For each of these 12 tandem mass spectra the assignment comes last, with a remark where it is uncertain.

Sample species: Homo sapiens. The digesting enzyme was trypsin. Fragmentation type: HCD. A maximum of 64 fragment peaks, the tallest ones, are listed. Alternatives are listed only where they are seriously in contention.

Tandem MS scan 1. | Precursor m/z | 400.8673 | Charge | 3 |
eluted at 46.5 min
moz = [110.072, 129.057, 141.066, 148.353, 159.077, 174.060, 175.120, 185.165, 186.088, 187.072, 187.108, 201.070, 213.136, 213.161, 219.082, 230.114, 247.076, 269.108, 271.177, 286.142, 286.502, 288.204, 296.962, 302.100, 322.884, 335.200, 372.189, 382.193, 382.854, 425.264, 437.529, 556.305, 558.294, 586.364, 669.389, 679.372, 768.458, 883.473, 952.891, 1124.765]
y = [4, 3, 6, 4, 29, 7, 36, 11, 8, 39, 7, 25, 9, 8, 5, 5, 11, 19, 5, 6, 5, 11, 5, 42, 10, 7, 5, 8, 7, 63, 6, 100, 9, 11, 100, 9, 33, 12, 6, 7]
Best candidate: MDAN[Deamidated]VLMHLR
Reliability: 99%
Interpreted peaks:
  110.07 H immonium
  159.08 internal DA-CO
  175.12 y1
  185.17 internal VL-CO
  187.07 internal DA
  213.14 y3++
  213.16 internal VL
  219.08 a2
  247.08 b2
  269.11 internal MH
  271.18 y2-NH3
  286.14 internal AN[Deamidated]V
  288.20 y2
  302.10 internal DAN[Deamidated]
  335.20 y5++
  382.19 internal LMH
  425.26 y3
  556.31 y4
  669.39 y5
  768.46 y6

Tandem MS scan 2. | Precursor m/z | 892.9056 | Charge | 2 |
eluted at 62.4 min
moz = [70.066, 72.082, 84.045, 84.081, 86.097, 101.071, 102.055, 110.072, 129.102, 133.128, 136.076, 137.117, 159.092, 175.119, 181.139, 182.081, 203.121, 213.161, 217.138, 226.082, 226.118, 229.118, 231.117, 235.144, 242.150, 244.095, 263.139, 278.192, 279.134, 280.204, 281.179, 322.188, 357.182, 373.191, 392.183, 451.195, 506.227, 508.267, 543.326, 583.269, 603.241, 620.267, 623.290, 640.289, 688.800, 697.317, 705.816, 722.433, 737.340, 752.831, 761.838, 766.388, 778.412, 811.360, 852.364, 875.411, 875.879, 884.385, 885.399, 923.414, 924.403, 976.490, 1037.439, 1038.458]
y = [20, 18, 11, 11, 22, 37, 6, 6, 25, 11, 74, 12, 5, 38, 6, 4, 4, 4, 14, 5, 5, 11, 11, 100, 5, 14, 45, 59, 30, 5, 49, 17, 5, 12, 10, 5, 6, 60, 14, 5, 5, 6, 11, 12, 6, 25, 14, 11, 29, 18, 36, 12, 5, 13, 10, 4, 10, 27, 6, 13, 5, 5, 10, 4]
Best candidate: YVENNKNADNDWFR
Reliability: 99%
Interpreted peaks:
  72.08 V immonium
  84.05 E-H2O immonium
  84.08 K-NH3 immonium
  102.06 E immonium
  136.08 Y immonium
  159.09 W immonium
  175.12 y1
  226.08 internal EN-H2O
  229.12 internal VE
  235.14 a2
  244.10 internal EN
  263.14 b2
  322.19 y2
  392.18 b3
  506.23 b4
  508.27 y3
  583.27 y9++
  603.24 b5-NH3
  620.27 b5
  623.29 y4
  640.29 y10++
  688.80 y11-NH3++
  697.32 y11++
  737.34 y5
  752.83 y12-H2O++
  761.84 y12++
  852.36 y6
  884.39 p-NH3++
  923.41 y7
  1037.44 y8

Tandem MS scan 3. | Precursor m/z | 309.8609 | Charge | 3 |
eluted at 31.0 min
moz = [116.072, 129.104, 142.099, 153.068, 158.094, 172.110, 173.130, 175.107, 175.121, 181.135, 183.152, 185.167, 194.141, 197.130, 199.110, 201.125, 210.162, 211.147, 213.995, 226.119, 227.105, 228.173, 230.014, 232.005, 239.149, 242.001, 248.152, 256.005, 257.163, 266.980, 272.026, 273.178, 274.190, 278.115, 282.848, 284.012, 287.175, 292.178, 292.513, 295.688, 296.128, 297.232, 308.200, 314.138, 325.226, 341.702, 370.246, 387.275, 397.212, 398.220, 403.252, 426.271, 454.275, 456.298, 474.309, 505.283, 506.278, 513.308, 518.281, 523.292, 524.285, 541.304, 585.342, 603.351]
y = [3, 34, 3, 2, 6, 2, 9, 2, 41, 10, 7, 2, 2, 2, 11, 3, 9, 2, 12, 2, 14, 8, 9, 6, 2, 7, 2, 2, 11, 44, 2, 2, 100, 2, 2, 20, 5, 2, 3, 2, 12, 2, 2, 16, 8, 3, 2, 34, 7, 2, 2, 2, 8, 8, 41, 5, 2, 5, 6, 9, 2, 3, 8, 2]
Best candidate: KVPESLVR
Reliability: 99%
Interpreted peaks:
  158.09 y1-NH3
  173.13 internal SL-CO
  175.12 y1
  194.14 y3++
  197.13 internal VP
  199.11 internal PE-CO
  201.13 internal SL
  210.16 b2-H2O
  211.15 b2-NH3
  227.11 internal PE
  228.17 b2
  257.16 y2-NH3
  274.19 y2
  296.13 internal PES-H2O
  297.23 a3
  308.20 b3-NH3
  314.14 internal PES
  325.23 b3
  341.70 y6-H2O++
  370.25 y3-NH3
  387.28 y3
  454.28 b4
  456.30 y4-H2O
  474.31 y4
  513.31 a5
  523.29 b5-H2O
  541.30 b5
  585.34 y5-H2O
  603.35 y5

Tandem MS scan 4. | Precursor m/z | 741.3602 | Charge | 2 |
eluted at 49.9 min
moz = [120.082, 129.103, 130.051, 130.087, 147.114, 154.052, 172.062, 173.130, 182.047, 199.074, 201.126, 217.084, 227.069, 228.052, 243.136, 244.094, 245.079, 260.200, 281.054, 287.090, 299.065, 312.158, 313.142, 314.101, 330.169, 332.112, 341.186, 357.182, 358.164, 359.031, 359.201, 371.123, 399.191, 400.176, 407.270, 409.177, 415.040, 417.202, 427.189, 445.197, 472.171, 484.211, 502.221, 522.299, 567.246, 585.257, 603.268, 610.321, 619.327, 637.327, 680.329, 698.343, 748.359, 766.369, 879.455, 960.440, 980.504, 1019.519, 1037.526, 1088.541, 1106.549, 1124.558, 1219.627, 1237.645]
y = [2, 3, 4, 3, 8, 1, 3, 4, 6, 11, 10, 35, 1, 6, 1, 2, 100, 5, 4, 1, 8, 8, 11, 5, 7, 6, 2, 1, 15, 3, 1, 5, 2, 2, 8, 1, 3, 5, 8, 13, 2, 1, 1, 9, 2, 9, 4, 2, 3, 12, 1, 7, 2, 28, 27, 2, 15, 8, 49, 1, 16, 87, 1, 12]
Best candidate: N[Deamidated]EISGTLEDDFLK
Reliability: 99%
Interpreted peaks:
  120.08 F immonium
  129.10 y1-H2O
  130.09 y1-NH3
  147.11 y1
  173.13 internal IS-CO
  201.13 internal IS
  217.08 a2
  227.07 b2-H2O
  228.05 b2-NH3
  243.14 internal EI
  245.08 b2
  260.20 y2
  330.17 a3
  358.16 b3
  407.27 y3
  417.20 a4
  427.19 b4-H2O
  445.20 b4
  484.21 b5-H2O
  502.22 b5
  522.30 y4
  585.26 b6-H2O
  603.27 b6
  610.32 y11-H2O++
  619.33 y11++
  637.33 y5
  698.34 b7-H2O
  748.36 y6-H2O
  766.37 y6
  879.46 y7
  980.50 y8
  1019.52 y9-H2O
  1037.53 y9
  1106.55 y10-H2O
  1124.56 y10
  1219.63 y11-H2O
  1237.65 y11

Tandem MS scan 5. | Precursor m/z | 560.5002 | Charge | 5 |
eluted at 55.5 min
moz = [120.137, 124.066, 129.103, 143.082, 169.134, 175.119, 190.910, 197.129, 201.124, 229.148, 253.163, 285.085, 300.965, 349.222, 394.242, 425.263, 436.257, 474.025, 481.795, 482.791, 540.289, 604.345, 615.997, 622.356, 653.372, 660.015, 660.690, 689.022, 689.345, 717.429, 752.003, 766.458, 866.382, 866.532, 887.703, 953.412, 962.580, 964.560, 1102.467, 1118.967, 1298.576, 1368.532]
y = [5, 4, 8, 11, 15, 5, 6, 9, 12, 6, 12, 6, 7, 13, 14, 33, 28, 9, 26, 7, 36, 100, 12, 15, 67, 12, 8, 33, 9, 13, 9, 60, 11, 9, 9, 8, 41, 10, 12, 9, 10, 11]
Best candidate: EVKPPALSMSNLHEATMPVLLDHLR
Reliability: 90%
Interpreted peaks:
  169.13 internal PV-CO
  175.12 y1
  197.13 internal PV
  201.12 a2
  394.24 internal KPPA
  425.26 y3
  436.26 b4-H2O
  481.80 y8++
  540.29 y4
  604.35 b6-H2O
  616.00 y16+++
  622.36 b6
  653.37 y5
  717.43 b7-H2O
  766.46 y6
  962.58 y8

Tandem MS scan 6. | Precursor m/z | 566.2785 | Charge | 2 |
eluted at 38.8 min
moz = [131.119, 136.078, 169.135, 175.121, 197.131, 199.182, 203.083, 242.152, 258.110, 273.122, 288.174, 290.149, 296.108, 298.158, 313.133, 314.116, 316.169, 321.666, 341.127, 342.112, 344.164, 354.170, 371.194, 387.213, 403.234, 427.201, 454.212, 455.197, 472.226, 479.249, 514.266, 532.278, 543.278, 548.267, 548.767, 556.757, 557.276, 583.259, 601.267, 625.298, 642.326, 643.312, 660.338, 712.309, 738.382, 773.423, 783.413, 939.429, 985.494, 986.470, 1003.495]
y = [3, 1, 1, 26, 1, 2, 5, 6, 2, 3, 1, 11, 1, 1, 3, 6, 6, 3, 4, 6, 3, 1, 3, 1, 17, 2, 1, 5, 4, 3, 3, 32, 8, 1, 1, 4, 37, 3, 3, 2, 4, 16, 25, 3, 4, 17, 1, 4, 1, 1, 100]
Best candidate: [Carbamyl]-Q[Deamidated]WLQEIDR
Reliability: 99%
Interpreted peaks:
  175.12 y1
  242.15 internal LQ
  258.11 internal QE
  273.12 y2-NH3
  290.15 y2
  321.67 y5-H2O++
  341.13 b2-H2O
  342.11 b2-NH3
  371.19 internal LQE
  387.21 y6++
  403.23 y3
  454.21 b3-H2O
  455.20 b3-NH3
  472.23 b3
  514.27 y4-H2O
  532.28 y4
  557.28 p-H2O++
  583.26 b4-NH3
  642.33 y5-H2O
  643.31 y5-NH3
  660.34 y5
  773.42 y6
  939.43 b7-H2O

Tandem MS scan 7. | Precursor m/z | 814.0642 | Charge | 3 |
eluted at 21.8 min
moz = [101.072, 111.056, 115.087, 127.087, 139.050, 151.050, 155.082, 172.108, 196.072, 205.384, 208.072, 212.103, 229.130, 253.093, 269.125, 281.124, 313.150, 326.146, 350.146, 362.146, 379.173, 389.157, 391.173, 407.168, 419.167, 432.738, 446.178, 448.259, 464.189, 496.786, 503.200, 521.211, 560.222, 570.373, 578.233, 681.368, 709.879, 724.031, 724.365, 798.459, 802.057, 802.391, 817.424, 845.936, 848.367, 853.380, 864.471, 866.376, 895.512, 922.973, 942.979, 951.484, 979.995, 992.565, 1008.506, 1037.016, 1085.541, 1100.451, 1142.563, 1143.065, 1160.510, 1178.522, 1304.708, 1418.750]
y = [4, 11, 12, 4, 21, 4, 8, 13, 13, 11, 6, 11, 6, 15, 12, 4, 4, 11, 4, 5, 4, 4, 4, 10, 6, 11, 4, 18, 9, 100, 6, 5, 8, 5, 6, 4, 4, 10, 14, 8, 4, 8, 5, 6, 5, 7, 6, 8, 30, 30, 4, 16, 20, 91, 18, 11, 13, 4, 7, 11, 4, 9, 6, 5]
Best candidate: [Acetyl]-GGGGPGGGGPGGGSAGGPSQPPGGGGPGIRK
Reliability: 99%
Interpreted peaks:
  101.07 Q immonium
  127.09 internal GP-CO
  139.05 b2-H2O
  155.08 internal GP
  196.07 b3-H2O
  212.10 internal GGP
  253.09 b4-H2O
  269.13 internal GGGP
  313.15 internal PSQ
  326.15 internal PGGGG
  350.15 b5-H2O
  407.17 b6-H2O
  448.26 y10++
  464.19 b7-H2O
  496.79 y11++
  521.21 b8-H2O
  570.37 y5
  578.23 b9-H2O
  681.37 y15++
  709.88 y16++
  798.46 y9
  817.42 y19++
  845.94 y20++
  895.51 y10
  922.97 y22++
  951.48 y23++
  980.00 y24++
  992.57 y11
  1008.51 y25++
  1037.02 y26++
  1085.54 y27++
  1142.56 y29++
  1143.07 y29++ 13C
  1304.71 y14
  1418.75 y16

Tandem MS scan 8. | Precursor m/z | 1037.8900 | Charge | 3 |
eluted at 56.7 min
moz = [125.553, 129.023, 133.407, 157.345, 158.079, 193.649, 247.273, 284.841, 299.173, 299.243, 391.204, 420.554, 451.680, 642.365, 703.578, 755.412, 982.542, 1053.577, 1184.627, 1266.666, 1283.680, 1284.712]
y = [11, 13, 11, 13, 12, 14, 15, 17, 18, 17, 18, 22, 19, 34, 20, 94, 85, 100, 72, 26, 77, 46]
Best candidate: GLQFTLGTSANPVIVDTIVMANLGYFQLK isolated at M+1
Reliability: 60%
Alternatives: none of these (40%)
Interpreted peaks:
  299.17 b3
  642.37 b6-H2O
  755.41 y6
  982.54 y8
  1053.58 y9
  1184.63 y10
  1266.67 y11-NH3
  1283.68 y11

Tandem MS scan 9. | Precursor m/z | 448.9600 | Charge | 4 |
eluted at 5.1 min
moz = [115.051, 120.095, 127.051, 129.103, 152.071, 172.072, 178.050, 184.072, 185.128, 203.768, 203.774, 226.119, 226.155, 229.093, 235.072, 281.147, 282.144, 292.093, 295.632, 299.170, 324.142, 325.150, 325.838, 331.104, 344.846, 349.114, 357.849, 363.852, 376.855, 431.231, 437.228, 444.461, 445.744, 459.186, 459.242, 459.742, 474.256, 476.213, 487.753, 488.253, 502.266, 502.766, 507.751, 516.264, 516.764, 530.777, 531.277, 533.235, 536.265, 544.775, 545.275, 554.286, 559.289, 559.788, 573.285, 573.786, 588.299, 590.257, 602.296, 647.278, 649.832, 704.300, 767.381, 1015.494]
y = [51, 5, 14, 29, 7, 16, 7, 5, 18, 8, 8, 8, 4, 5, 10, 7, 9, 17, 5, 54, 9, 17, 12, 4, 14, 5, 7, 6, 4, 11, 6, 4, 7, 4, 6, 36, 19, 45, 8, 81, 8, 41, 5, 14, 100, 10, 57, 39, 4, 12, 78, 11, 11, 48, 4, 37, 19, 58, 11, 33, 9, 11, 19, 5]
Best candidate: [Acetyl]-TFSLQGGGGGGANGGSGGQGK
Reliability: 55%
Alternatives: none of these (45%)
Interpreted peaks:
  129.10 y1-H2O
  444.46 p-H2O++++

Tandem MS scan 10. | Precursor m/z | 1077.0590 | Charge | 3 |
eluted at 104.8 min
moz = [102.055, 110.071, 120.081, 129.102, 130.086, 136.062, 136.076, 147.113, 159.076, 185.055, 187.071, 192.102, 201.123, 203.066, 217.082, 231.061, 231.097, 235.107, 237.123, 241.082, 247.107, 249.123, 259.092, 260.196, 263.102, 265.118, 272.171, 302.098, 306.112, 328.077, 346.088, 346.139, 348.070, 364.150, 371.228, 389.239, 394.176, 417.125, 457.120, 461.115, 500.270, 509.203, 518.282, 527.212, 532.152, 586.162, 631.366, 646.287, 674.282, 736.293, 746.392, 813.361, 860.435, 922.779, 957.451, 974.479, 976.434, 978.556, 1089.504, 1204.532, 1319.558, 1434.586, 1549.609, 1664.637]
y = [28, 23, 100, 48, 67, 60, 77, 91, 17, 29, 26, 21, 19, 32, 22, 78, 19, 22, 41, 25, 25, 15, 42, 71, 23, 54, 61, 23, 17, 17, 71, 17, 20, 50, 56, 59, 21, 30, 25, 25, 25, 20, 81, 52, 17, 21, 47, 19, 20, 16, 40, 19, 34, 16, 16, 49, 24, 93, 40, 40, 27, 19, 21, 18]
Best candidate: YTFDFSEEEDDDADDDDDDNNDLEELK isolated at M+1
Reliability: 90%
Interpreted peaks:
  102.06 E immonium
  120.08 F immonium
  129.10 y1-H2O
  130.09 y1-NH3
  136.08 Y immonium
  147.11 y1
  159.08 internal DA-CO
  187.07 internal DA
  203.07 internal DD-CO
  217.08 internal SE
  231.06 internal DD
  231.10 internal EE-CO
  235.11 internal FS
  237.12 a2
  241.08 internal EE-H2O
  247.11 b2-H2O
  249.12 internal TF
  259.09 internal EE
  260.20 y2
  263.10 internal FD
  265.12 b2
  302.10 internal DDA
  346.09 internal DDD
  346.14 internal TFD-H2O
  364.15 internal TFD
  371.23 y3-H2O
  389.24 y3
  394.18 b3-H2O
  417.13 internal DDDA
  461.12 internal DDDD
  500.27 y4-H2O
  509.20 b4-H2O
  518.28 y4
  527.21 b4
  631.37 y5
  646.29 a5
  674.28 b5
  746.39 y6
  860.44 y7
  957.45 y8-NH3
  974.48 y8
  1089.50 y9
  1204.53 y10
  1319.56 y11
  1434.59 y12
  1549.61 y13
  1664.64 y14

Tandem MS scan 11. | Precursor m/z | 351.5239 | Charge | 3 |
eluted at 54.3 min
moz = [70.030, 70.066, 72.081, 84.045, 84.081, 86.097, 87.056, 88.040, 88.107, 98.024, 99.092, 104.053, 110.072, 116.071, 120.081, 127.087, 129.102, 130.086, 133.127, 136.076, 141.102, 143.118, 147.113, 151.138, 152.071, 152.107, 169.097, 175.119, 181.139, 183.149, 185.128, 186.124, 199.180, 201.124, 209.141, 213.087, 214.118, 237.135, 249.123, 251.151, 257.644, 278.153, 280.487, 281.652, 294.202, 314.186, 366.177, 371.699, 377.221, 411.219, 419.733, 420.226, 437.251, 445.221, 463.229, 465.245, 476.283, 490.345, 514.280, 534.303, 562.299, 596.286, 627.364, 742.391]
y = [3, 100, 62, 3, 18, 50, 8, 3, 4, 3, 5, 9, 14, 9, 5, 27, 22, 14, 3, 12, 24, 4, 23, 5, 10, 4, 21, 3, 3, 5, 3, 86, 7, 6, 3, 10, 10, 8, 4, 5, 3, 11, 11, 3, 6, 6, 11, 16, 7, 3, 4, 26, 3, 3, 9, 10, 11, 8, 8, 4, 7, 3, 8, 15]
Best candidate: NVPN[Deamidated]LHVMK
Reliability: 99%
Interpreted peaks:
  70.07 P immonium
  72.08 V immonium
  84.08 K-NH3 immonium
  86.10 L/I immonium
  87.06 a1
  104.05 M immonium
  110.07 H immonium
  129.10 y1-H2O
  130.09 y1-NH3
  147.11 y1
  186.12 a2
  209.14 internal HV-CO
  213.09 internal PN[Deamidated]
  214.12 b2
  237.14 internal HV
  251.15 internal LH
  257.64 y4++
  278.15 y2
  280.49 y7+++
  314.19 y5++
  366.18 internal N[Deamidated]LH
  371.70 y6++
  377.22 y3
  420.23 y7++
  463.23 internal PN[Deamidated]LH
  465.25 internal N[Deamidated]LHV
  514.28 y4
  562.30 internal PN[Deamidated]LHV
  627.36 y5
  742.39 y6

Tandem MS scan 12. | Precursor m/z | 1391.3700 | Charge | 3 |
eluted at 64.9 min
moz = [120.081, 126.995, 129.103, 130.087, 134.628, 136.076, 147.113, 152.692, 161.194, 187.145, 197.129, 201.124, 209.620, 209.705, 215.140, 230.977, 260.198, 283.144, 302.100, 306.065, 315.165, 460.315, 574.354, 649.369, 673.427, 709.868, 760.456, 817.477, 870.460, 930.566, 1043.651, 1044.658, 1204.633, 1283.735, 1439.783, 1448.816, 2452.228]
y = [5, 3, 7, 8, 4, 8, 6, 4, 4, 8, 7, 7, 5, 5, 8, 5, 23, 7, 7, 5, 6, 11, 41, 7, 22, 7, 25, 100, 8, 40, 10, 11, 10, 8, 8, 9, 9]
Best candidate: TLASLQAEYQVLASLELQDGEDEGYFQ[Deamidated]ELLGSVNSLLK
Reliability: 65%
Alternatives: TLASLQAEYQVLASLELQDGEDEGYFQELLGSVNSLLK isolated at M+1 (15%); TLASLQAEYQVLASLELQ[Deamidated]DGEDEGYFQELLGSVNSLLK (10%); none of these (10%)
Interpreted peaks (first sequence):
  120.08 F immonium
  129.10 y1-H2O
  130.09 y1-NH3
  136.08 Y immonium
  147.11 y1
  187.15 y3++
  197.13 b2-H2O
  201.12 internal SL
  215.14 b2
  260.20 y2
  302.10 internal DGE
  315.17 internal NSL
  460.32 y4
  574.35 y5
  673.43 y6
  760.46 y7
  817.48 y8
  930.57 y9
  1043.65 y10
  1044.66 y10 13C
  1204.63 b11
  1283.74 y12-H2O
  1448.82 y13